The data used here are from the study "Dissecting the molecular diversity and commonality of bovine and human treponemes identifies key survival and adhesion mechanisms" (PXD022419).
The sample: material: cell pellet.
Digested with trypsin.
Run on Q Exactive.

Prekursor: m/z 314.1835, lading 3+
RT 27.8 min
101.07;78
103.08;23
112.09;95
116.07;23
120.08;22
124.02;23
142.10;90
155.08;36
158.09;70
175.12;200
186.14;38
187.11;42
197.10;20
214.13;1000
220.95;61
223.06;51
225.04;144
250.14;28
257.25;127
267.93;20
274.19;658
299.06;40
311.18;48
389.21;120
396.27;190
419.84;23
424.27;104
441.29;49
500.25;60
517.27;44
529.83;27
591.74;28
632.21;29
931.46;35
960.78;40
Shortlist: {"RGPLQDVR": "99%"}
Molecular formula: C39H69N15O12
Precursor error: +3.9 ppm
Share of listed intensity explained: 76%
Bond coverage: 6 of 7
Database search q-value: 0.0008
Protein: Solute-binding protein family 5 domain-containing protein (HMPREF9195_01266, A0AA87NS15)
Neutral mass: 939.529 Da
Order taken from the database: R1-G2
Matched peaks:
Q immonium	101.07
R-NH3 immonium	112.09
internal-GP	155.08
y1-NH3	158.09
y1	175.12
a2	186.14
b2-NH3	197.10
b2	214.13
y4-H2O++	250.14
y2	274.19
b3	311.18
y3	389.21
a4	396.27
b4	424.27
y4-NH3	500.25
y4	517.27